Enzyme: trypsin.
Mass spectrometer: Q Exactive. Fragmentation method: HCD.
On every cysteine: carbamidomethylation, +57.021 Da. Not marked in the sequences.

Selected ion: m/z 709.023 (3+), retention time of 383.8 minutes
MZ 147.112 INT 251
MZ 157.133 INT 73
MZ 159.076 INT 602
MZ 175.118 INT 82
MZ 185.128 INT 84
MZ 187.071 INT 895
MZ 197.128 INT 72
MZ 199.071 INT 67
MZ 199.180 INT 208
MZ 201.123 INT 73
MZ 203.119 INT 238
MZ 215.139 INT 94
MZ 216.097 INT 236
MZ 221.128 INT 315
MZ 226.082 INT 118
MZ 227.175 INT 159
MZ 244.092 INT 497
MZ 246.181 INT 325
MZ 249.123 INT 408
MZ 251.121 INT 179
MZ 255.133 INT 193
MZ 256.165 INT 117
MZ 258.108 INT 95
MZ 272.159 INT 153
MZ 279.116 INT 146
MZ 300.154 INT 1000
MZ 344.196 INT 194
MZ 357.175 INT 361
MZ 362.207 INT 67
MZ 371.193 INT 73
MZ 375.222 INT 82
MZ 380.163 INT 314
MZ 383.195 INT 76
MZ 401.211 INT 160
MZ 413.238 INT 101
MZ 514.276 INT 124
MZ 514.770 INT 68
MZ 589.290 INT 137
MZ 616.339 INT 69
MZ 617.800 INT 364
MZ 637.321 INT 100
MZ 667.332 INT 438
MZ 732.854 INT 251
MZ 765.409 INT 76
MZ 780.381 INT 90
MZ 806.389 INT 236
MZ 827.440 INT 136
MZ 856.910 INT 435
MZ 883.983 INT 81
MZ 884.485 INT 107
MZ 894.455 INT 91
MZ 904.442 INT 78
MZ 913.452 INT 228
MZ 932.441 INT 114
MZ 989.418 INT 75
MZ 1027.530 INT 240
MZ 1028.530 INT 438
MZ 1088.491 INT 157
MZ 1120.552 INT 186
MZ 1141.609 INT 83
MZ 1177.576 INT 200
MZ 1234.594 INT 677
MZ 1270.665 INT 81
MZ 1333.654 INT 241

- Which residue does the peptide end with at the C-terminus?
  Lysine, symbol K.

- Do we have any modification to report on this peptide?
  No, none to report.

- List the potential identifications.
  DALLTFMVGGPEEKFDEVK - 0.99

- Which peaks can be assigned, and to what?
  300.15 → b3
187.07 → b2
1234.59 → y11
159.08 → a2
667.33 → y12²⁺
856.91 → y15²⁺
249.12 → int. TF
617.80 → y11²⁺
246.18 → y2
221.13 → int. TF-CO
380.16 → int. TFM
147.11 → y1
732.85 → y13²⁺
1333.65 → y12
806.39 → y14²⁺
913.45 → y16²⁺
199.18 → int. LL-CO
1177.58 → y10
344.20 → int. LTF-H2O
1120.55 → y9
251.12 → int. FM-CO
227.18 → int. LL
272.16 → a3
279.12 → int. FM
589.29 → y10²⁺
413.24 → b4
637.32 → y5
215.14 → int. LT
894.46 → y7
185.13 → int. AL
375.22 → y3
904.44 → y16-H2O²⁺
765.41 → y6
157.13 → int. AL-CO
197.13 → int. LT-H2O
362.21 → int. LTF
Another precursor seems to contribute: NELIAAIQELPQWSKPER [z=3] - y1 175.12, b2 244.09, b3 357.18, y3 401.21, y5 616.34, y8 1027.53